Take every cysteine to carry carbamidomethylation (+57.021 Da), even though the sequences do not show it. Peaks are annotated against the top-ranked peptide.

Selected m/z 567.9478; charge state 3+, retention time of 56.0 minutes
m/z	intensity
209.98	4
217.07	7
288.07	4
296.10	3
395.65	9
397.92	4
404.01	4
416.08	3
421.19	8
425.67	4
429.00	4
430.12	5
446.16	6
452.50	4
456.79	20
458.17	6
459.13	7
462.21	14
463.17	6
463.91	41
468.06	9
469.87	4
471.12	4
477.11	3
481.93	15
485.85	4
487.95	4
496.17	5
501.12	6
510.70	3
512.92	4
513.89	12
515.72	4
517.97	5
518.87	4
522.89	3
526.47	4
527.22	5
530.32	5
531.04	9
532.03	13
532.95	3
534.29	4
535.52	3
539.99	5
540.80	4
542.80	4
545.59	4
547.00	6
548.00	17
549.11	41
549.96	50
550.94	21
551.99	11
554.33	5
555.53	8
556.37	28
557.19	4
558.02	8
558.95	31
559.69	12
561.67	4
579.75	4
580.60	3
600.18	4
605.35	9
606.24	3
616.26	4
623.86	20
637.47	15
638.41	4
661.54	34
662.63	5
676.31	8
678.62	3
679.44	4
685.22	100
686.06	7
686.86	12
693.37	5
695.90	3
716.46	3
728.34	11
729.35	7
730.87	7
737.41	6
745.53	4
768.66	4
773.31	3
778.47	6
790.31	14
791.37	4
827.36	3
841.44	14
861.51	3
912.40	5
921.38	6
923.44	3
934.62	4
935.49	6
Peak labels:
y5 605.35
y6 +A 676.31
y7 +N 790.31
y7²⁺ 395.65
y8 +A 861.51
b6 728.34
b7 +L 841.44
b8 +A 912.40
b8²⁺ 456.79
b9²⁺ +N 513.89
b10²⁺ +A 549.11
y5 13C 606.24
b6 13C 729.35
y7 13C 791.37
Putative peptide: LDLEEQLANASQENK
Confidence in the match: 90%
Other contenders: none found
Modified residues: none | Molecular formula: C70H116N20O29 | Precursor mass error: -0.1 ppm | Intensity explained: 17% | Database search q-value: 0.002 | Neutral mass: 1700.822 Da | Order not shown by the fragments: L1-Q6, S11-K15

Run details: The protease here was trypsin. MS2 fragmentation method: CID. Fragment tolerance: 0.5 m/z.